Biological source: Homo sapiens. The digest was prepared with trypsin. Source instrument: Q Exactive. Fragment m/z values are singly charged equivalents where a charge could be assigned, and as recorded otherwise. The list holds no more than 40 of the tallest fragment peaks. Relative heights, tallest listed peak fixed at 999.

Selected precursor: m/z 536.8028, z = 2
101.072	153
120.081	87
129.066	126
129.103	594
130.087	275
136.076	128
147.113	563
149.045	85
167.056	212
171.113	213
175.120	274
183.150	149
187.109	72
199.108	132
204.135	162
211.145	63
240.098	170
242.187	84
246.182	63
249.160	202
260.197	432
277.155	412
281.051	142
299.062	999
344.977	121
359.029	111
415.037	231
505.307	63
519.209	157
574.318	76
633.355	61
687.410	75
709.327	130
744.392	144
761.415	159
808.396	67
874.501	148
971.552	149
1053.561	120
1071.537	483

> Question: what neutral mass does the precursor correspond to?
A neutral mass of 1071.591 Da follows from (m/z − 1.00728) × 2.

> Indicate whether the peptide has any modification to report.
No reportable modification.

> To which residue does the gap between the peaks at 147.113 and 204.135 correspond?
Gap 57.022: glycine (G), residue mass 57.021.

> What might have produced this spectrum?
  TPLQQSTLGK - very strong

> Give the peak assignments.
y1 (147.113), y2 (204.135), y6 (633.355), y7 (761.415), y8 (874.501), y9 (971.552), b2 (199.108), y1-H2O (129.103), y1-NH3 (130.087), y2-NH3 (187.109), y7-NH3 (744.392), a2 (171.113), Imm-Q (101.072)

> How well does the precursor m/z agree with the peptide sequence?
Calculated m/z 536.8035 implies an error of -1.3 ppm.

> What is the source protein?
Nucleosome-remodeling factor subunit BPTF (BPTF, Q12830), residues 2192 to 2201.